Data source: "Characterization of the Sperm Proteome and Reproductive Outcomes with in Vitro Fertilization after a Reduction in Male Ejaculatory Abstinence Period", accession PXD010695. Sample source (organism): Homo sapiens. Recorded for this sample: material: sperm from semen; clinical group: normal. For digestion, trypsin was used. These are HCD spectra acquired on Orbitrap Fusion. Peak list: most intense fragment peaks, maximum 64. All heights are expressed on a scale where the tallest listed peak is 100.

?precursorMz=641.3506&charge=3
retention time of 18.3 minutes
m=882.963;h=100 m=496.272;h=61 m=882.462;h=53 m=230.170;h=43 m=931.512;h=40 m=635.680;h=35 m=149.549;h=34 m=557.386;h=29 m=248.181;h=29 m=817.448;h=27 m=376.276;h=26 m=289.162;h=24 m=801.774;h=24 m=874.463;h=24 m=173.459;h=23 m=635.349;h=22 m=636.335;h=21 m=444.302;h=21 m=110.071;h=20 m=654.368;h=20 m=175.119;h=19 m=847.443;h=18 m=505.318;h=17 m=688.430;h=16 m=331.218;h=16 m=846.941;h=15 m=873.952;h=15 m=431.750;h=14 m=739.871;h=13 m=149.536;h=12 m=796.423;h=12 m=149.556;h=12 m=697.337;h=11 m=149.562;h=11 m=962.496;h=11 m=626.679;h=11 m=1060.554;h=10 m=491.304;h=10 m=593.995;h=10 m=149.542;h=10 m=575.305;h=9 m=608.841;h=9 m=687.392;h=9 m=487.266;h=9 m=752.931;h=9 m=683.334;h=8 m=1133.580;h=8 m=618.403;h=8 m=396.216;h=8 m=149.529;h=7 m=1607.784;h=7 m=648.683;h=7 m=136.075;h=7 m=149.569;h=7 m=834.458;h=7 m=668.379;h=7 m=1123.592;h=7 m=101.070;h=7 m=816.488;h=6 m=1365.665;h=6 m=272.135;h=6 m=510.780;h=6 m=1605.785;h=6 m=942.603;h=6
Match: [TMT6plex]-TIIMQDESK[TMT6plex]ENR [almost certain]
PTMs: a TMT 6/10/11-plex tag on the N-terminus and a TMT 6/10/11-plex tag on K9; Formula: C75[13C]8H142N20[15N]2O27S; Calculated monoisotopic mass: 1921.0345 Da; Residues the ladder does not order: S8-K9
Ion assignments: Imm-Q 101.070, y1 175.119, tag ion 230.170, y2-NH3 272.135, y2 289.162, b1 331.218, y5++ 431.750, b2 444.302, y6-H2O++ 487.266, y6++ 496.272, b3 557.386, prec-H2O+++ 635.349, prec-NH3+++ 635.680, y9++ 683.334, b4 688.430, y10++ 739.871, b9++ 752.931, y11++ 796.423, b5 816.488, b10++ 817.448, b11++ 874.463, b6 931.512, b7 1060.554, y9 1365.665